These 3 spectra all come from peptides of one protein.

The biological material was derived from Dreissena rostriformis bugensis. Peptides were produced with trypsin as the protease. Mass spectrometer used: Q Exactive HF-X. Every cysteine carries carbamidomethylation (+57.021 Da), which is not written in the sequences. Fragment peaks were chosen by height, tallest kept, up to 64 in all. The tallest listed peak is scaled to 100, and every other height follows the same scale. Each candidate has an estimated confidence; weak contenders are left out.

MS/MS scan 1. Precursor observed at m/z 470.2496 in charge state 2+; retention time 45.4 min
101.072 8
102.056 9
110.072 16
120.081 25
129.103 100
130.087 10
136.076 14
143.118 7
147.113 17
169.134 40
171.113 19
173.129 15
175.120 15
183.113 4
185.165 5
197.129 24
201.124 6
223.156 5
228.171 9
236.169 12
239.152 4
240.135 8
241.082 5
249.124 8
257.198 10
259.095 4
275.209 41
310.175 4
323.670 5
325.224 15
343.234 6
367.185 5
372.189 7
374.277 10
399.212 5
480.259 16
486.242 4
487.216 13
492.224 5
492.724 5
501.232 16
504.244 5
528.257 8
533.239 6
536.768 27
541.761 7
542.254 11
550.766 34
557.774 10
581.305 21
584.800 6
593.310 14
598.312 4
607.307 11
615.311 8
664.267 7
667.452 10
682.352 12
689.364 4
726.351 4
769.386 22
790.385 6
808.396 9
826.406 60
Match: IGSTTGFTR (0.99)
Peak labels:
101.072 8 ?
102.056 9 ?
110.072 16 ?
120.081 25 imm F
129.103 100 ?
130.087 10 ?
136.076 14 ?
143.118 7 a2
147.113 17 ?
169.134 40 ?
171.113 19 b2
173.129 15 ?
175.120 15 y1
183.113 4 ?
185.165 5 ?
197.129 24 ?
201.124 6 ?
223.156 5 ?
228.171 9 ?
236.169 12 ?
239.152 4 ?
240.135 8 b3-H2O
241.082 5 ?
249.124 8 ?
257.198 10 ?
259.095 4 ?
275.209 41 ?
310.175 4 ?
323.670 5 ?
325.224 15 ?
343.234 6 ?
367.185 5 ?
372.189 7 ?
374.277 10 ?
399.212 5 ?
480.259 16 y4
486.242 4 ?
487.216 13 ?
492.224 5 ?
492.724 5 ?
501.232 16 ?
504.244 5 ?
528.257 8 ?
533.239 6 ?
536.768 27 ?
541.761 7 ?
542.254 11 ?
550.766 34 ?
557.774 10 ?
581.305 21 y5
584.800 6 ?
593.310 14 ?
598.312 4 ?
607.307 11 ?
615.311 8 ?
664.267 7 ?
667.452 10 ?
682.352 12 y6
689.364 4 ?
726.351 4 ?
769.386 22 y7
790.385 6 ?
808.396 9 y8-H2O
826.406 60 y8

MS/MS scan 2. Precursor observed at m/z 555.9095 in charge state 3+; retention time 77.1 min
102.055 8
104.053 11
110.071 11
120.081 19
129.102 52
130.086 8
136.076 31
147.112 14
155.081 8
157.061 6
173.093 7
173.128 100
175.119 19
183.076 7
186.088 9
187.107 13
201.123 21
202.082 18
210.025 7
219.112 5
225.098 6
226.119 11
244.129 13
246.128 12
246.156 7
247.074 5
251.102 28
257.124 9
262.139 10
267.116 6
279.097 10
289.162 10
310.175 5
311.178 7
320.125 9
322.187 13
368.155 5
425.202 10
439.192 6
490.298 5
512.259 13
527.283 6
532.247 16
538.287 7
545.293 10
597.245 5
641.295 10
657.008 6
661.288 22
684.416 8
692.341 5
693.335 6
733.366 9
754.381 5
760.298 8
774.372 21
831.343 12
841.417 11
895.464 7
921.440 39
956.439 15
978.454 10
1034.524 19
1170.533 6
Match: SNYMDVDSLEHEAR (0.99)
Peak labels:
102.055 8 imm E
104.053 11 imm M
110.071 11 imm H
120.081 19 ?
129.102 52 ?
130.086 8 ?
136.076 31 imm Y
147.112 14 ?
155.081 8 ?
157.061 6 ?
173.093 7 ?
173.128 100 ?
175.119 19 y1
183.076 7 ?
186.088 9 ?
187.107 13 ?
201.123 21 ?
202.082 18 b2
210.025 7 ?
219.112 5 ?
225.098 6 ?
226.119 11 ?
244.129 13 ?
246.128 12 ?
246.156 7 y2
247.074 5 ?
251.102 28 ?
257.124 9 ?
262.139 10 ?
267.116 6 ?
279.097 10 ?
289.162 10 ?
310.175 5 ?
311.178 7 ?
320.125 9 ?
322.187 13 ?
368.155 5 ?
425.202 10 ?
439.192 6 ?
490.298 5 ?
512.259 13 y4
527.283 6 ?
532.247 16 ?
538.287 7 ?
545.293 10 ?
597.245 5 ?
641.295 10 y5
657.008 6 ?
661.288 22 ?
684.416 8 ?
692.341 5 ?
693.335 6 ?
733.366 9 ?
754.381 5 y6
760.298 8 ?
774.372 21 ?
831.343 12 ?
841.417 11 y7
895.464 7 ?
921.440 39 ?
956.439 15 y8
978.454 10 ?
1034.524 19 ?
1170.533 6 y10

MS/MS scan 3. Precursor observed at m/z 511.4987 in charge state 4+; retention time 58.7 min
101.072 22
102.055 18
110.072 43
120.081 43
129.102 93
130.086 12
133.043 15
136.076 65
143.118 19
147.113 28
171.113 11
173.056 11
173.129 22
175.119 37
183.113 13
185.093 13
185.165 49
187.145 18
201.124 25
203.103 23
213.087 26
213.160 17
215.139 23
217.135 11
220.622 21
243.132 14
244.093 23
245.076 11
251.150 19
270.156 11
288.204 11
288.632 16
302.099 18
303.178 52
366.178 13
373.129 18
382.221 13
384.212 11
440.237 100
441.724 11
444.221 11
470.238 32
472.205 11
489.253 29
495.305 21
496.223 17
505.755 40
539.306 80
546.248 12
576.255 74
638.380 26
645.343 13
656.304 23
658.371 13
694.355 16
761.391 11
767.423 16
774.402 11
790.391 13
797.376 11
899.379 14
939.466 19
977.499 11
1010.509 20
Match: QGFKPDCTVAGDEVVHGAR (0.99)
Peak labels:
101.072 22 a1
102.055 18 imm E
110.072 43 imm H
120.081 43 imm F
129.102 93 ?
130.086 12 ?
133.043 15 imm C(cam)
136.076 65 ?
143.118 19 ?
147.113 28 ?
171.113 11 ?
173.056 11 ?
173.129 22 ?
175.119 37 y1
183.113 13 ?
185.093 13 ?
185.165 49 ?
187.145 18 ?
201.124 25 ?
203.103 23 ?
213.087 26 ?
213.160 17 ?
215.139 23 ?
217.135 11 ?
220.622 21 y4(2+)
243.132 14 ?
244.093 23 internal AGD
245.076 11 ?
251.150 19 ?
270.156 11 y5(2+)
288.204 11 ?
288.632 16 ?
302.099 18 internal GDE
303.178 52 y3
366.178 13 ?
373.129 18 ?
382.221 13 ?
384.212 11 y7(2+)
440.237 100 y4
441.724 11 y8(2+)
444.221 11 b4-NH3
470.238 32 y9(2+)
472.205 11 ?
489.253 29 ?
495.305 21 ?
496.223 17 ?
505.755 40 y10(2+)
539.306 80 y5
546.248 12 ?
576.255 74 ?
638.380 26 y6
645.343 13 ?
656.304 23 b6-NH3
658.371 13 ?
694.355 16 ?
761.391 11 ?
767.423 16 y7
774.402 11 ?
790.391 13 ?
797.376 11 ?
899.379 14 ?
939.466 19 y9
977.499 11 ?
1010.509 20 y10

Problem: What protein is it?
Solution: Phosphonoacetaldehyde hydrolase (DPMN_185244, A0A9D4I862, Dreissena polymorpha).

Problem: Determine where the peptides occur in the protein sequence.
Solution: IGSTTGFTR (132-140), QGFKPDCTVAGDEVVHGAR (153-171), SNYMDVDSLEHEAR (219-232).

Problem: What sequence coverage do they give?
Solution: That is 42 of 281 residues, so 15%.